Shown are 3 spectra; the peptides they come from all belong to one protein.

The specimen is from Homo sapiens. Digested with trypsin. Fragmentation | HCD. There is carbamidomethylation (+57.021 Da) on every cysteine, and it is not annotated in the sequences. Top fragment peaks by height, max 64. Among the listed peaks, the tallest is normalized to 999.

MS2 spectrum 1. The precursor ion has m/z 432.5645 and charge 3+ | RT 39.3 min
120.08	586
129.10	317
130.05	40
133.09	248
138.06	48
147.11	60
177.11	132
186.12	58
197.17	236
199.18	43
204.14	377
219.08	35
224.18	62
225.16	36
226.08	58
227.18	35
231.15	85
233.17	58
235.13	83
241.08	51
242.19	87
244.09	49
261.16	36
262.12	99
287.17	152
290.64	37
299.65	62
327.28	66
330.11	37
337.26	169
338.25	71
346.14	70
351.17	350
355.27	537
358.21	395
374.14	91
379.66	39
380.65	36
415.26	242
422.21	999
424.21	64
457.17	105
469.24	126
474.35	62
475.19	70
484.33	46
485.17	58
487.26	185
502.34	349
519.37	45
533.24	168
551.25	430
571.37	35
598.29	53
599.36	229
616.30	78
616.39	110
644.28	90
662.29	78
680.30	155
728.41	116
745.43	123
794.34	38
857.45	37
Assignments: y1 +K (147.11), y2 +G (204.14), y3 +M[+15.9949] (351.17), y4 +A (422.21), y5 +E (551.25), y6 +E (680.30), y7 +N (794.34), b2 +KL (242.19), b3 +L (355.27), b4 +F (502.34), b5 +N (616.39), b6 +E (745.43), y1-H2O (129.10), y2-H2O (186.12), y3-CH4SO (287.17), y4-CH4SO (358.21), y5-CH4SO (487.26), y5-H2O (533.24), y6-CH4SO (616.30), y6-H2O (662.29), b2-H2O (224.18), b2-NH3 (225.16), b3-H2O (337.26), b3-NH3 (338.25), b4-H2O (484.33), b5-NH3 (599.36), b6-NH3 (728.41), b7-NH3 (857.45), a3 (327.28), a4 (474.35), LL-CO internal (199.18), AM[+15.9949] internal (219.08), NE-H2O internal (226.08), LL internal (227.18), LF-CO internal (233.17), NE internal (244.09), LF internal (261.16), FN internal (262.12), imm(F) (120.08)
Putative peptide: KLLFNEEAM[+15.9949]GK
Confidence in the match: very strong, 99%

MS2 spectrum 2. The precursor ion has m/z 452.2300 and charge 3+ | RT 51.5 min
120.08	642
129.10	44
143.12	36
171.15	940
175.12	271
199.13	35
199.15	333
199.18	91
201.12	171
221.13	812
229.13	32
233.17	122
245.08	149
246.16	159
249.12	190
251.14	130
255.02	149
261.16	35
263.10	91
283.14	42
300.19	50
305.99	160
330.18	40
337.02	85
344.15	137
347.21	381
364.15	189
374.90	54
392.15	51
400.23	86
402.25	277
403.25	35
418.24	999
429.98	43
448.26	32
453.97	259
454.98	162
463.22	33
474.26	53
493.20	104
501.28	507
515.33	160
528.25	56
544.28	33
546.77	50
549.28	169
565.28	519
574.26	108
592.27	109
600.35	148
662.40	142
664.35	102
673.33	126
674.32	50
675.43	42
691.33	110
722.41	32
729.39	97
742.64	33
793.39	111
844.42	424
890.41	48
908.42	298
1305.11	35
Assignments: y1 +R (175.12), y2 +A (246.16), y3 +T (347.21), y4 +A (418.24), y5 +M[+15.9949] (565.28), y5 2+ (283.14), y6 +V (664.35), y7 +E (793.39), y8 +D (908.42), y9 2+ +F (528.25), b2 +VV (199.15), b3 +T (300.19), b6 +FDE (691.33), y2-NH3 (229.13), y3-NH3 (330.18), y4-H2O (400.23), y5-CH4SO (501.28), y5-CH4SO 2+ (251.14), y6-CH4SO (600.35), y7-CH4SO (729.39), y8-CH4SO (844.42), y8-H2O (890.41), b5-H2O (544.28), b6-H2O (673.33), a2 (171.15), VT internal (201.12), TF-CO internal (221.13), DE internal (245.08), TF internal (249.12), FD internal (263.10), DEV internal (344.15), TFD internal (364.15), FDE internal (392.15), VTFD internal (463.22), imm(F) (120.08)
Putative peptide: VVTFDEVM[+15.9949]ATAR
Confidence in the match: very strong, 99%

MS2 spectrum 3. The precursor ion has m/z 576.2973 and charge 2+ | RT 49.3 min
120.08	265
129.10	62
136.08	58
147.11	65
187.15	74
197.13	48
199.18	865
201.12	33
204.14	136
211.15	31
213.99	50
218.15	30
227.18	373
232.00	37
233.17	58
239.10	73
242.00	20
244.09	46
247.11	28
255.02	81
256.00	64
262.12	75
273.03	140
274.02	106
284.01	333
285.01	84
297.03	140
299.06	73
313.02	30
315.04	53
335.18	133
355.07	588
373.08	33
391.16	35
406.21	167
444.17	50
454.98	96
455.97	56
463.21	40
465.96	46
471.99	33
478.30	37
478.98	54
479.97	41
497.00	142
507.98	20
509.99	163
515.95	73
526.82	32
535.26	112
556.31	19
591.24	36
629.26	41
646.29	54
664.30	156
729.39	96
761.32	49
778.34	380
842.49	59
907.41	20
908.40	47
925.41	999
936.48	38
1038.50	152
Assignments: y1 +K (147.11), y2 +G (204.14), y3 +M (335.18), y4 +A (406.21), y5 +E (535.26), y6 +E (664.30), y7 +N (778.34), y8 +F (925.41), y8 2+ (463.21), y9 +L (1038.50), b2 +LL (227.18), y1-H2O (129.10), y6-H2O (646.29), y7-NH3 (761.32), y8-H2O (907.41), a2 (199.18), NE internal (244.09), FN internal (262.12), FNE internal (391.16), NEEA internal (444.17), imm(F) (120.08)
Putative peptide: LLFNEEAMGK
Confidence in the match: very strong, 99%

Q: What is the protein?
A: T-complex protein 11-like protein 2 (TCP11L2, Q8N4U5).

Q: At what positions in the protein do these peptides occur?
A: VVTFDEVMATAR (59-70), KLLFNEEAMGK (501-511), LLFNEEAMGK (502-511).

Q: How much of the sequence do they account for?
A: They cover 23 of 519 residues (4%).